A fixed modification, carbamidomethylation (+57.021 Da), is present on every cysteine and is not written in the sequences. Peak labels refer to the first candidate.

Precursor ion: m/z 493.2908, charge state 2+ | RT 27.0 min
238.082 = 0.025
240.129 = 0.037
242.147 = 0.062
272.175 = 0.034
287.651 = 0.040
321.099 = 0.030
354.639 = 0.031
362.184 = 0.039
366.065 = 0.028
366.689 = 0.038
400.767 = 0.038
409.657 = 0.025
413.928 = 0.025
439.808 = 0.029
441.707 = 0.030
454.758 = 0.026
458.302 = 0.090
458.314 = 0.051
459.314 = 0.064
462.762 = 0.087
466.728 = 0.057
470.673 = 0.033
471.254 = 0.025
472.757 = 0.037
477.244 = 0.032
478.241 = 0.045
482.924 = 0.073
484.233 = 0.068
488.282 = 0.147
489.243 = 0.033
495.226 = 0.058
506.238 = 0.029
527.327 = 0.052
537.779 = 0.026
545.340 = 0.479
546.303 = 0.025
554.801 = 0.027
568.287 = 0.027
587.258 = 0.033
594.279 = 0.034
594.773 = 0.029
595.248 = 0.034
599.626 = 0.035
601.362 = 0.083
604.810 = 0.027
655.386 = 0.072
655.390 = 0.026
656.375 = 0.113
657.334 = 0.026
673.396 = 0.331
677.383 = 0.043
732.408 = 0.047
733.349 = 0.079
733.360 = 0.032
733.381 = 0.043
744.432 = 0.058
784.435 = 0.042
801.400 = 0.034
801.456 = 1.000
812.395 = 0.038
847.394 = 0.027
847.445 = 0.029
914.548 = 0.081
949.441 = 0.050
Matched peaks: 458.314 -> y4+, 545.340 -> y5+, 673.396 -> y6+, 744.432 -> y7+, 801.456 -> y8+, 914.548 -> y9+, 242.147 -> b3+, 527.327 -> y5-H2O+, 655.390 -> y6-H2O+, 656.375 -> y6-NH3+, 784.435 -> y8-NH3+
Leading candidate: ALGAQSGLIR (99%)
Modified residues: none; Calculated monoisotopic mass: 984.5716 Da; Error: -4.6 ppm; Explained intensity: 50%; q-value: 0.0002; From protein: Oxidoreductase (CCNA_01834, A0A0H3C977); Residues whose order the peaks leave open: G7-R10

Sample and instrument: Species sampled: Caulobacter vibrioides NA1000. Sample conditions: strain: NA1000; material: whole cells. The digesting enzyme was trypsin. Measured on timsTOF Pro.